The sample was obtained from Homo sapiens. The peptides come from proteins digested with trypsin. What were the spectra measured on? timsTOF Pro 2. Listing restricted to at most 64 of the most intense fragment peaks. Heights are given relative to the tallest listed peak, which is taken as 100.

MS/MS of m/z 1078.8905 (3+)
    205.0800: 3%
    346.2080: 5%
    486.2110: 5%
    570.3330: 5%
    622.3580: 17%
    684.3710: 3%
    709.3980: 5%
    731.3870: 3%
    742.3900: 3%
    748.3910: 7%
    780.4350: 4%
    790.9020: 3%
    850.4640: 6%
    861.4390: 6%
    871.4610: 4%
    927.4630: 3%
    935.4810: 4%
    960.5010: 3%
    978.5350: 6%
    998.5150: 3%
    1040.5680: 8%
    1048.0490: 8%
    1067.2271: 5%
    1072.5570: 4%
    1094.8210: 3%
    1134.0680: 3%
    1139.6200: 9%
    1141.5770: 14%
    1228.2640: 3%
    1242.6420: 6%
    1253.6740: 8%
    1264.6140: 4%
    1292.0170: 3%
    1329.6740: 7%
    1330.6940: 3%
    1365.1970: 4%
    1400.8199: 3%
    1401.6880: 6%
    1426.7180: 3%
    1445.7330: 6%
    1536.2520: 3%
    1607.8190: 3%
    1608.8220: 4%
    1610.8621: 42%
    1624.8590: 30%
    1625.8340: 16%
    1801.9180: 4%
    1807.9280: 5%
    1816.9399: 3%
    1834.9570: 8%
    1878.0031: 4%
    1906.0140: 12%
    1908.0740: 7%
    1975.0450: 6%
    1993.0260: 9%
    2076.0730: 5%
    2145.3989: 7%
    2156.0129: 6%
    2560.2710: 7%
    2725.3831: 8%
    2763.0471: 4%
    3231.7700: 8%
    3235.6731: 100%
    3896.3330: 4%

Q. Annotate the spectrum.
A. 346.2080 = y3 +QAK, 622.3580 = y5 +LY, 850.4640 = y7 +DI, 978.5350 = y8 +Q, 1141.5770 = y9 +Y, 1242.6420 = y10 +T, 1329.6740 = y11 +S, 1610.8621 = y14 +PLA, 709.3980 = b7, 780.4350 = b8 +A, 927.4630 = b9 +M[+15.9949], 1040.5680 = b10 +L, 1139.6200 = b11 +V, 1253.6740 = b12 +N, 748.3910 = b14^2 +LE, 1624.8590 = b15 +E, 861.4390 = b16^2 +P, 1834.9570 = b17 +L, 1906.0140 = b18 +A, 1993.0260 = b19 +S, 960.5010 = y8-H2O, 1607.8190 = b15-NH3, 1816.9399 = b17-H2O, 1975.0450 = b19-H2O, 2076.0730 = b20-H2O, 1536.2520 = b28-NH3^2, 1878.0031 = a18, 1608.8220 = b15-NH3 isotope

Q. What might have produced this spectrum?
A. AALKNPNAM[+15.9949]LVNLEEPLASTYQDILYQAK, confident

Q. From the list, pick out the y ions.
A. y3, y5, y7, y8, y9, y10, y11 and y14.

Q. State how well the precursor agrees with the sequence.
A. Using the theoretical m/z of 1078.8953, one obtains an error of -4.5 ppm.

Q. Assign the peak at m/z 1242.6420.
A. The m/z 1242.6420 peak is y10, meaning the last 10 residues (TYQDILYQAK), charge 1+.

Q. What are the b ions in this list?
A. b7, b8, b9, b10, b11, b12, b14, b15, b16, b17, b18 and b19.